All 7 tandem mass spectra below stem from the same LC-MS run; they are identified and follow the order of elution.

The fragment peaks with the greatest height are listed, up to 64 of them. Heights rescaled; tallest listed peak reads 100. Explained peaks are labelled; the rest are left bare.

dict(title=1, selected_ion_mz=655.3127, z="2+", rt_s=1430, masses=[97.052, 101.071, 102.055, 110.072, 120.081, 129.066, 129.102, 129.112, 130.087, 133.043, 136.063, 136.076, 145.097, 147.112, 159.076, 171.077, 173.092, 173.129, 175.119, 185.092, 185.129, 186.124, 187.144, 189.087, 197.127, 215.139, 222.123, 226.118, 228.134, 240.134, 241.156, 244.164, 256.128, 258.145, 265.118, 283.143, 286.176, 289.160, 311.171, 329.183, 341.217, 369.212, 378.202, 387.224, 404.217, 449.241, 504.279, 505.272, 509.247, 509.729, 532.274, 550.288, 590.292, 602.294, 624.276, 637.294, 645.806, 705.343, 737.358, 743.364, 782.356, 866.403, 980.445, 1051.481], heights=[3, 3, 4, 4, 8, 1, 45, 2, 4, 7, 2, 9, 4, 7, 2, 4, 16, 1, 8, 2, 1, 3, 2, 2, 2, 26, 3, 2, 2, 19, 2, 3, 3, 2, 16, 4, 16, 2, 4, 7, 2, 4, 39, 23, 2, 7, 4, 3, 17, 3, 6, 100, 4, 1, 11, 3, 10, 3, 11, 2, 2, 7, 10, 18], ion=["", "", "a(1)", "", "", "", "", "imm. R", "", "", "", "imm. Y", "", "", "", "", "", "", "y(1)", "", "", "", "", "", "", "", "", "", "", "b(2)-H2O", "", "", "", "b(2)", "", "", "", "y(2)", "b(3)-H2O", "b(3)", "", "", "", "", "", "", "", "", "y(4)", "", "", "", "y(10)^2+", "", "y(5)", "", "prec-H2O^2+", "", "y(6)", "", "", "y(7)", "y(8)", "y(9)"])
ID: EKANELDGYNR selected as M+1
Est. probability: 99%
Alternatives: none close
Calculated monoisotopic mass: 1307.6106 Da
Cleavages seen: 9 of 10
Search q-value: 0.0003

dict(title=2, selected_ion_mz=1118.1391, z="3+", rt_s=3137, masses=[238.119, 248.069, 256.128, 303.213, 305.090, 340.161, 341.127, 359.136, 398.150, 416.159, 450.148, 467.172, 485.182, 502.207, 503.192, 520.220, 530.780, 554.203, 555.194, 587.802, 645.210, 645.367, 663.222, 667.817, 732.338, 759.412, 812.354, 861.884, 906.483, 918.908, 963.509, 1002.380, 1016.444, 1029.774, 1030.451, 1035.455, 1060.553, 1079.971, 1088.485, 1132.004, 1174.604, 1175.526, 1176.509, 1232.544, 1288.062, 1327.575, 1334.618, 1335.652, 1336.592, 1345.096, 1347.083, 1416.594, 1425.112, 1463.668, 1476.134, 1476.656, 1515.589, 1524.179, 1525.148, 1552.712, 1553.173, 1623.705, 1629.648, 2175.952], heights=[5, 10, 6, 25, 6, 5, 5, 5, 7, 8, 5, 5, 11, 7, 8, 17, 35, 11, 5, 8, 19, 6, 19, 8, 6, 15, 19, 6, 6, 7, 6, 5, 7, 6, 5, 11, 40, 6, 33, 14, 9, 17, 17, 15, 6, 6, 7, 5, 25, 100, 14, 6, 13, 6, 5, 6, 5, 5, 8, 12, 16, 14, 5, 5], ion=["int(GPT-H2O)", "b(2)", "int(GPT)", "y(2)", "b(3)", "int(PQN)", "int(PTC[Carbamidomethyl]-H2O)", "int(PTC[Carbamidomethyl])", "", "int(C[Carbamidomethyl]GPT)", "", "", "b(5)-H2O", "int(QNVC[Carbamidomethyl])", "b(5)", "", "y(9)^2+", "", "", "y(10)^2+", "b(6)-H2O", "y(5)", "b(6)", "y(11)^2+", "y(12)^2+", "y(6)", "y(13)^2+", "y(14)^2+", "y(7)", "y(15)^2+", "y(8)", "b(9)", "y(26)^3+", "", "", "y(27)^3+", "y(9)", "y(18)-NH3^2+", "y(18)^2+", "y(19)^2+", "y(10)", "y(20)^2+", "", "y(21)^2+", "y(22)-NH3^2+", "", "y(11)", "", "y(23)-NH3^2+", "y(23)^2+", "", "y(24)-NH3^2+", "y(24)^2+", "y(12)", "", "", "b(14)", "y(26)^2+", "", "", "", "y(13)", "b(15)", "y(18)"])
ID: SC[Carbamidomethyl]GPTC[Carbamidomethyl]PQNSSPNQNVC[Carbamidomethyl]EC[Carbamidomethyl]NPGFNLNDRK selected as M+1
Est. probability: 99%
Alternatives: none close
Calculated monoisotopic mass: 3350.3921 Da
Cleavages seen: 20 of 28
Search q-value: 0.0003

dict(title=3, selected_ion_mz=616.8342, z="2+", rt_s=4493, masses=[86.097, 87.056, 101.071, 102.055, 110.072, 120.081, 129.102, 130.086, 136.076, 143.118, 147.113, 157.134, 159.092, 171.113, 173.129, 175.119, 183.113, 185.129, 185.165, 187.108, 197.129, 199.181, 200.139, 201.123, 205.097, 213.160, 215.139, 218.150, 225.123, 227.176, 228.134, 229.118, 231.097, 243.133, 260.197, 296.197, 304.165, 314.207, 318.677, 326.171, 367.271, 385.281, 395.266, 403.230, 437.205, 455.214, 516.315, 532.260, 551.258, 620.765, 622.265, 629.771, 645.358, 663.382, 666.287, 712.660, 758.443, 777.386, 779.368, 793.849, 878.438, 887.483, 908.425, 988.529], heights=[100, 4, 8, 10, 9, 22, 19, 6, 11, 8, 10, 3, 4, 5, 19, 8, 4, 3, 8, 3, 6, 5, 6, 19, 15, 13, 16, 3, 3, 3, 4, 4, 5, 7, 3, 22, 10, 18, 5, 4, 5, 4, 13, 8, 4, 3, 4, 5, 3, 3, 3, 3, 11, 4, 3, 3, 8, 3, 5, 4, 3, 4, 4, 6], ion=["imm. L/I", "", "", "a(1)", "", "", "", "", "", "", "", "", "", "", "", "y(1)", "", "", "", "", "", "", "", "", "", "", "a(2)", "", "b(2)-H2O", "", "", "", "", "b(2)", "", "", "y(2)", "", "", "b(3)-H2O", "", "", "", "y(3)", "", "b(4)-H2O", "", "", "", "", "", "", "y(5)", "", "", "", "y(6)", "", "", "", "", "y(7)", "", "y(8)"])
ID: ELTELLEVER selected as M+2
Est. probability: 98%
Alternatives: none close
Calculated monoisotopic mass: 1229.6503 Da
Cleavages seen: 7 of 9
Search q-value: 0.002

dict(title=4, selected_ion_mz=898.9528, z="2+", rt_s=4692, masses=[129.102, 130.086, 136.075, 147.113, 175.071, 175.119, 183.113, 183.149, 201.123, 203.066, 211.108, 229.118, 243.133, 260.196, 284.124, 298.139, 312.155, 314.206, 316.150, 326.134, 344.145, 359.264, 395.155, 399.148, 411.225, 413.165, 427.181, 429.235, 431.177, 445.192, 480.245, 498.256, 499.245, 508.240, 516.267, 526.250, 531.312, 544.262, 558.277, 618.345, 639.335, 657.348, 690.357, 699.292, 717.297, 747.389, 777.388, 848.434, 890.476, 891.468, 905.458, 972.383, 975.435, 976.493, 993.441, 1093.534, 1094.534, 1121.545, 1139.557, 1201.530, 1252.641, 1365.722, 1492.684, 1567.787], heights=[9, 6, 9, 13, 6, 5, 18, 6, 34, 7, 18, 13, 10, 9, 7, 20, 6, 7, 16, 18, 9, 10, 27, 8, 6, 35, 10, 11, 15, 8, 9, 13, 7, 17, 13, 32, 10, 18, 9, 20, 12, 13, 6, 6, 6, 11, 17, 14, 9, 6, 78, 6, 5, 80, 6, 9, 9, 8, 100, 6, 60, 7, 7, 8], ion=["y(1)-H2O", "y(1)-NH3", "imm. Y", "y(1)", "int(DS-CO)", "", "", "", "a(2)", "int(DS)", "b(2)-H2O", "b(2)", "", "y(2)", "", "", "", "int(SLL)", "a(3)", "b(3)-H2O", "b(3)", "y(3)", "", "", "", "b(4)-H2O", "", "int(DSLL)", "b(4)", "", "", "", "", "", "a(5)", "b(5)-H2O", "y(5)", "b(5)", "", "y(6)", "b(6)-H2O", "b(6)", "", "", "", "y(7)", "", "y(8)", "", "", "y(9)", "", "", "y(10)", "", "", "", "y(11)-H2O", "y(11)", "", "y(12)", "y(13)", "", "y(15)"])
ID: EVDSLLYAGTESGDVIK selected as M+1
Est. probability: 99%
Alternatives: none close
Calculated monoisotopic mass: 1794.8887 Da
Cleavages seen: 14 of 16
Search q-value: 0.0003

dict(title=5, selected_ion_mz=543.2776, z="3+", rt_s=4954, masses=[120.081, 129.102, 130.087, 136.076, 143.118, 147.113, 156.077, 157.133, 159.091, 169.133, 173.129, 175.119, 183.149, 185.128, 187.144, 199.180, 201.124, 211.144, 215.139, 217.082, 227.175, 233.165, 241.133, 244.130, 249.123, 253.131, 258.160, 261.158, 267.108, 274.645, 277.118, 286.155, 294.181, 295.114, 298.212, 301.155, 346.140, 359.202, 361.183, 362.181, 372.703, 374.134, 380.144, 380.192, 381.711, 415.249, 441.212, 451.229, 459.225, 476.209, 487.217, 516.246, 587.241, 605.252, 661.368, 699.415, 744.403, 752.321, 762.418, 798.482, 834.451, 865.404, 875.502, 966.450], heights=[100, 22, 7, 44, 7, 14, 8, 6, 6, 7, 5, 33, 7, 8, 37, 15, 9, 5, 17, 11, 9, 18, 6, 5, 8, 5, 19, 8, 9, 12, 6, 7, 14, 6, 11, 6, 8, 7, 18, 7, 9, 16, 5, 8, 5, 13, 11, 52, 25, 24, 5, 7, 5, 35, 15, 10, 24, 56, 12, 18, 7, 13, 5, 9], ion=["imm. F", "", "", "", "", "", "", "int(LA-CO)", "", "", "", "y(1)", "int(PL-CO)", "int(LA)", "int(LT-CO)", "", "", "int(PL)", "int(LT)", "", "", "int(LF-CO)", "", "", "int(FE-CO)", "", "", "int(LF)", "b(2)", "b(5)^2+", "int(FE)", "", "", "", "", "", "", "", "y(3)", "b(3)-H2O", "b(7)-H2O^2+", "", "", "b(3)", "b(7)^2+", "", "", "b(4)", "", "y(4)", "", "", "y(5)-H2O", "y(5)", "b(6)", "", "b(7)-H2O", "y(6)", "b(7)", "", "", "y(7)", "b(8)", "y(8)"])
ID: HELAPLTLFEDADR selected as M+1
Est. probability: 99%
Alternatives: none close
Calculated monoisotopic mass: 1625.8049 Da
Cleavages seen: 11 of 13
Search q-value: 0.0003

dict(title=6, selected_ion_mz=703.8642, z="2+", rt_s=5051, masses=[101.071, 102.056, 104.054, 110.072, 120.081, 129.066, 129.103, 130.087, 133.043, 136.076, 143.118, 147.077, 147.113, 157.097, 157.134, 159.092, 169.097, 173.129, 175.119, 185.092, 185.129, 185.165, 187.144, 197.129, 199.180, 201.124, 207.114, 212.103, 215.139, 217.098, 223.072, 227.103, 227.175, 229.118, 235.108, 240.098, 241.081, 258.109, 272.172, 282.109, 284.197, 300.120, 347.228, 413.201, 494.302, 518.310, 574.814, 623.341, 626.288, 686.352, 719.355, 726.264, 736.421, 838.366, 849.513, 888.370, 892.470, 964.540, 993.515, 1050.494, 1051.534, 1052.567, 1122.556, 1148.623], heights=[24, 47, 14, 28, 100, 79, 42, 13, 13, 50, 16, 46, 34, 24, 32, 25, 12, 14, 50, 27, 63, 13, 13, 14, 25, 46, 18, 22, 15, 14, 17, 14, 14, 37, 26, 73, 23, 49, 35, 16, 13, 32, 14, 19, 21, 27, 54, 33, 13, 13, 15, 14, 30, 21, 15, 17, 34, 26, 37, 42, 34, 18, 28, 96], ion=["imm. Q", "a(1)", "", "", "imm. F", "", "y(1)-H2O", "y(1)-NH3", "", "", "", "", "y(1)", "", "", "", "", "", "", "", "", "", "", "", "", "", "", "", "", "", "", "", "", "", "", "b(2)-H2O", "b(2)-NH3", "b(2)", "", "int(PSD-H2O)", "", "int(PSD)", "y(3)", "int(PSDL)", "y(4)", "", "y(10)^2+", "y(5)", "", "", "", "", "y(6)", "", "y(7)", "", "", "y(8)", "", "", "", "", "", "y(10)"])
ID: EQPSDLIEFSIK selected as M+1
Est. probability: 99%
Alternatives: none close
Calculated monoisotopic mass: 1404.7137 Da
Cleavages seen: 8 of 11
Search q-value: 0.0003

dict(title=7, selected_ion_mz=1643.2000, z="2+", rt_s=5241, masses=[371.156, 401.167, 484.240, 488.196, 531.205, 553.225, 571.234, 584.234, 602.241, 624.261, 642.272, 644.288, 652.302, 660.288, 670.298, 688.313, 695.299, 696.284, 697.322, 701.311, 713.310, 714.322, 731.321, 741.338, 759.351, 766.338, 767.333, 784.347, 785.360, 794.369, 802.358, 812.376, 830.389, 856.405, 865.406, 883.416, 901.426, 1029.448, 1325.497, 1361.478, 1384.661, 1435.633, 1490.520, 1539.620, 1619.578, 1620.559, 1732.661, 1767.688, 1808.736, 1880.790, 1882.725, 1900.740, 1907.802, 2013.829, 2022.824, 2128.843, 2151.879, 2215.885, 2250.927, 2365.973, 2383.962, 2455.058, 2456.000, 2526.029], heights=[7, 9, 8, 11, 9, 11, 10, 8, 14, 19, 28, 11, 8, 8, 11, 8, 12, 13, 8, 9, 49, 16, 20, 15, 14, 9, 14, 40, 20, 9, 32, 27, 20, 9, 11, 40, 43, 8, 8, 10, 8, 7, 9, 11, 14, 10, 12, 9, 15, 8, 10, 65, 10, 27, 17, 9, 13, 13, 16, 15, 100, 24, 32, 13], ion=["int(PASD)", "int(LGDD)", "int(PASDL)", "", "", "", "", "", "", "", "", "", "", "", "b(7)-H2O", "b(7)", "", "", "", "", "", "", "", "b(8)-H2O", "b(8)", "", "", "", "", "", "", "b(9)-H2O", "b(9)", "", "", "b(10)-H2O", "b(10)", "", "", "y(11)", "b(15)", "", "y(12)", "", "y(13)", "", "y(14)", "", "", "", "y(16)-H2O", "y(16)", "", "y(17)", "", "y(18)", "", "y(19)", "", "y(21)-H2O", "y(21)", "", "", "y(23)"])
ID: VSLGDDTAAAPASDLPALEEC[Carbamidomethyl]HDEEDVDEVD selected as M+1
Est. probability: 90%
Alternatives: none close
Calculated monoisotopic mass: 3283.3834 Da
Cleavages seen: 12 of 30
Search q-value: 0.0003

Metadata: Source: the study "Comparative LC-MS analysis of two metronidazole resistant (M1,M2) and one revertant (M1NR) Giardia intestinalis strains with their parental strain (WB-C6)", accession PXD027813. Species: Giardia lamblia ATCC 50803. Conditions of this sample: material: trophozoite cells; medium: TYI-S-33; strain: WB-C6; genotype: parental, metronidazole sensitive. The protease here was trypsin. Instrument and fragmentation method: Q Exactive Plus, HCD.